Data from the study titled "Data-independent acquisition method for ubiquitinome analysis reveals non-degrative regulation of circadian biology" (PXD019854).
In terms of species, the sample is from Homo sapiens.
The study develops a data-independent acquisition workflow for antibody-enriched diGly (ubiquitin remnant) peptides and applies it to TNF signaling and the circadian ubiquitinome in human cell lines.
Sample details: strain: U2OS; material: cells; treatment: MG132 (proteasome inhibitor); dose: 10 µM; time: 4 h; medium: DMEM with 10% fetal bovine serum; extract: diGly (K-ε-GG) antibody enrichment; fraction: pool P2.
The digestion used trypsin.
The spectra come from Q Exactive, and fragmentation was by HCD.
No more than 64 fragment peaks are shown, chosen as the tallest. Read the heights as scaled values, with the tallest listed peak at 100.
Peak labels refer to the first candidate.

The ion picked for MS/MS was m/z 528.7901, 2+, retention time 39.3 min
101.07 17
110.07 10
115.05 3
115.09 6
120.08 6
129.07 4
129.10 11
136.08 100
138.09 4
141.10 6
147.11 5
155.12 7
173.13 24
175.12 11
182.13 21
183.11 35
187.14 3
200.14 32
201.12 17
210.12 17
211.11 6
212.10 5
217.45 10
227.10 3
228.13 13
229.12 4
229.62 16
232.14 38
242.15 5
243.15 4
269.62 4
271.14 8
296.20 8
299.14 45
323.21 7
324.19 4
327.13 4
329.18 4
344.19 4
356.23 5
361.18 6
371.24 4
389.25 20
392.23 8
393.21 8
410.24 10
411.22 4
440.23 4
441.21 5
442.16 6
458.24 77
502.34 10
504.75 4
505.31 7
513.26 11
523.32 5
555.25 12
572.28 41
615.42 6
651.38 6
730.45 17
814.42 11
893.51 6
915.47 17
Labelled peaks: {"147.11": "y1", "389.25": "y2", "502.34": "y3", "615.42": "y4", "730.45": "y5", "893.51": "y6", "327.13": "b2", "442.16": "b3", "555.25": "b4", "129.10": "y1-H2O", "371.24": "y2-H2O", "299.14": "a2", "136.08": "imm Y"}
Best candidate: YYDILK[+114.0429]K (likely, 75%); YYDIIK[+114.0429]K (long shot, 25%)
Leucine and isoleucine cannot be told apart here.